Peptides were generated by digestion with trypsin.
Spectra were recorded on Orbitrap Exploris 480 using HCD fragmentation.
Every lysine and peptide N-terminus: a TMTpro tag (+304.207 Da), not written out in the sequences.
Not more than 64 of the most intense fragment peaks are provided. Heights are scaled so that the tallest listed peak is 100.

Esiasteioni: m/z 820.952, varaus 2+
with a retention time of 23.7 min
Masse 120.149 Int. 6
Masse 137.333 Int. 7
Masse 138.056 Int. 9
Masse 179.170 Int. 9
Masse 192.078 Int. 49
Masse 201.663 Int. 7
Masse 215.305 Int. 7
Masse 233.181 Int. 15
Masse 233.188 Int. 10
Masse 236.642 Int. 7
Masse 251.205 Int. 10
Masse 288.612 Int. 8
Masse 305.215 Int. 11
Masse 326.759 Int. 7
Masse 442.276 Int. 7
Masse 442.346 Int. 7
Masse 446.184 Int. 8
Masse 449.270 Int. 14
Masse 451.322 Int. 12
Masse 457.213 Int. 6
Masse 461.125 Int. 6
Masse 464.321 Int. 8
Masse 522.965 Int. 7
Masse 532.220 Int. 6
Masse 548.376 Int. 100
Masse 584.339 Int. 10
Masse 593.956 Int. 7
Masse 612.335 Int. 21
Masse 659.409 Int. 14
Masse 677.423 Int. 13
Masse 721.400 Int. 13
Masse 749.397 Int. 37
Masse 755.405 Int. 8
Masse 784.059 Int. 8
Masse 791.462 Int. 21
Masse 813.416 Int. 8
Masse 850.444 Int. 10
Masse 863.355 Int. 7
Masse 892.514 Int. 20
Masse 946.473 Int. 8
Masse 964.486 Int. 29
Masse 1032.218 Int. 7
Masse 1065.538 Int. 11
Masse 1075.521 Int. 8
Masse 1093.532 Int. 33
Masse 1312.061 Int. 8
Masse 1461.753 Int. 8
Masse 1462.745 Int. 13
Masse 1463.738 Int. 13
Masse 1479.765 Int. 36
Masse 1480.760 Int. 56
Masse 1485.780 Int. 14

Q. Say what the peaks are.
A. cleaved tag 305.215; b2 449.270; y1 451.322; y2 548.376; a3 584.339; b3 612.335; y3-H2O 659.409; y3 677.423; a4 721.400; b4 749.397; y4 791.462; b5 850.444; y5 892.514; b6-H2O 946.473; b6 964.486; a7 1065.538; b7-H2O 1075.521; b7 1093.532

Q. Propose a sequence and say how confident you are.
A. GSYHTNEPK
Conf.: 0.99

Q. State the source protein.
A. Contactin-associated protein 1 (Cntnap1, O54991), residues 1314 to 1322.